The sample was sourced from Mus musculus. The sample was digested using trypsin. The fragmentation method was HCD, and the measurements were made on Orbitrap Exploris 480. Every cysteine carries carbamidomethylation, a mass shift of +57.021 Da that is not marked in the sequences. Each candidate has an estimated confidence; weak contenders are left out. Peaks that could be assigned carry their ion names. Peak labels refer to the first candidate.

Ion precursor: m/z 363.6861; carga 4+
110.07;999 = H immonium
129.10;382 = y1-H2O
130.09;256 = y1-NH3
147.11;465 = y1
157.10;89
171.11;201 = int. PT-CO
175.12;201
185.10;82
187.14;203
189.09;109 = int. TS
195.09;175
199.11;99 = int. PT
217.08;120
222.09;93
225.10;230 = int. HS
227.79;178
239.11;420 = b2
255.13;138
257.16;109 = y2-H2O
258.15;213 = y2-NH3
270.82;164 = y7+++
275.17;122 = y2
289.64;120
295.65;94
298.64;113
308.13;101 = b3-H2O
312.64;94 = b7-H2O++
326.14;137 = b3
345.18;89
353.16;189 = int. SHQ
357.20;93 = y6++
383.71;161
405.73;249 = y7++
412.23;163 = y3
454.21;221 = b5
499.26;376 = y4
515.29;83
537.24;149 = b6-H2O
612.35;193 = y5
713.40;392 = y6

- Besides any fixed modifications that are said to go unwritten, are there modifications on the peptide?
  No, none to report.

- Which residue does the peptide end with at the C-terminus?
  K, that is, lysine.

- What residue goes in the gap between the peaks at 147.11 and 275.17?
  The peaks are 128.06 apart, matching glutamine (Q) with residue mass 128.06.

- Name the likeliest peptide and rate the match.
  #1 THSAGTSPTISHQK [confident]

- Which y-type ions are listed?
  y1, y2, y3, y4, y5, y6 and y7.

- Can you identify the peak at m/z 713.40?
  The peak at m/z 713.40 is y6: the last 6 residues (TISHQK), charge 1+.

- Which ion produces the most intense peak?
  Identity of m/z 110.07: H immonium - the immonium ion of histidine.